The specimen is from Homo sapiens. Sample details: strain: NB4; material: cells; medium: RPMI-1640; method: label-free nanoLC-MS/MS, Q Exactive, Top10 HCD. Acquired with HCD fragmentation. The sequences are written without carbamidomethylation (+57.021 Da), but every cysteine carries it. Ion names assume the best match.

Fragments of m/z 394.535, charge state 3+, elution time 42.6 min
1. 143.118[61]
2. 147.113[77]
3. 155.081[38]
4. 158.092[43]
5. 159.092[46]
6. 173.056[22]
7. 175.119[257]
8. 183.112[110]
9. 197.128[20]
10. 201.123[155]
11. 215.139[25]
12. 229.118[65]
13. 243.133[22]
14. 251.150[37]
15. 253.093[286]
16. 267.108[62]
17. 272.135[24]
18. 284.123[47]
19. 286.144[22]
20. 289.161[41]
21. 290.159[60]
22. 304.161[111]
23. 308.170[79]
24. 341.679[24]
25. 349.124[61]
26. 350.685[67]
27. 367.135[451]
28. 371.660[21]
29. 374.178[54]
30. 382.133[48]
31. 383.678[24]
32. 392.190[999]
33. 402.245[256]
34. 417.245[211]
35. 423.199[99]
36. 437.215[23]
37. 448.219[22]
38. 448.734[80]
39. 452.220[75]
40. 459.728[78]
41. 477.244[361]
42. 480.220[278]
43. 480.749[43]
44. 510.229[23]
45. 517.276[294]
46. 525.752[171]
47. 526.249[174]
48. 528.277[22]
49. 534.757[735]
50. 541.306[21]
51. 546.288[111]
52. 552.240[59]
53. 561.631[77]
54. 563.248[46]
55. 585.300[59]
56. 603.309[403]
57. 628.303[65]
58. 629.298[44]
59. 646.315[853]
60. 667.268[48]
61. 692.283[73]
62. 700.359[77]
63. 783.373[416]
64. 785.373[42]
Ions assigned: 175.119 is y1 | 289.161 is y2 | 402.245 is y3 | 517.276 is y4 | 646.315 is y5 | 783.373 is y6 | 392.190 is y6(2+) | 448.734 is y7(2+) | 477.244 is y8(2+) | 534.757 is y9(2+) | 229.118 is b2 | 158.092 is y1-17 | 272.135 is y2-17 | 628.303 is y5-18 | 383.678 is y6-17(2+) | 525.752 is y9-18(2+) | 526.249 is y9-17(2+) | 201.123 is a2 | 173.056 is internal-DG | 251.150 is internal-LH | 267.108 is internal-HE | 308.170 is internal-GLH | 382.133 is internal-HED | 423.199 is internal-DGLH | 437.215 is internal-GLHE
Peptide matches: {"LDGLHEDLNR": "near certain, 99%"}
Theoretical neutral mass: 1180.5836 Da
Matched intensity: 61%
Neutral mass: 1180.583 Da
Residues the ladder does not order: none